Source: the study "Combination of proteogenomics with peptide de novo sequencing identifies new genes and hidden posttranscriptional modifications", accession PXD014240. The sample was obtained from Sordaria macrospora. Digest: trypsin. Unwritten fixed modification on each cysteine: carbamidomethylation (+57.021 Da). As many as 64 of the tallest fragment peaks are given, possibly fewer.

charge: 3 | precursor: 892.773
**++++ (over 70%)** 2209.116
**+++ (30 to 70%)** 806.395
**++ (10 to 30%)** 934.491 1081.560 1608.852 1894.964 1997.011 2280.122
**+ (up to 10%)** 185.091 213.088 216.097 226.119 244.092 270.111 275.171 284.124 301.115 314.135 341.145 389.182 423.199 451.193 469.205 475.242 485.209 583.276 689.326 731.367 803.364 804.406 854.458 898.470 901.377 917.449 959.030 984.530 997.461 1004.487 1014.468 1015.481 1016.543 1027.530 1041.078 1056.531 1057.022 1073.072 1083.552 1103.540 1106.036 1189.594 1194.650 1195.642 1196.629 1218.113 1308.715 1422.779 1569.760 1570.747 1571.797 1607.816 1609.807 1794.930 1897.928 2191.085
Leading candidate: DGAGPAPDTTSVGENIIFKPSFNWR
Probability: 90%
Calculated mass: 2675.2980 Da | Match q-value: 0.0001 | Protein: Eukaryotic translation initiation factor 3 subunit G (TIF35, A0A8S8ZI07) | Location: 84-108 | Protein's organism: Sordaria macrospora | Measured neutral mass: 2675.297 Da
Ion assignments: y_6 at 806.395; y_8 at 1081.560; y_7 at 934.491; b_6-H2O at 451.193; y_19-NH3 at 2191.085; int(AGP) at 226.119; y_9 at 1194.650; b_4 at 301.115; int(PAPDTT) at 583.276; b_3 at 244.092; int(APD) at 284.124; b_6 at 469.205; int(PDT) at 314.135; y_3 at 475.242; a_3 at 216.097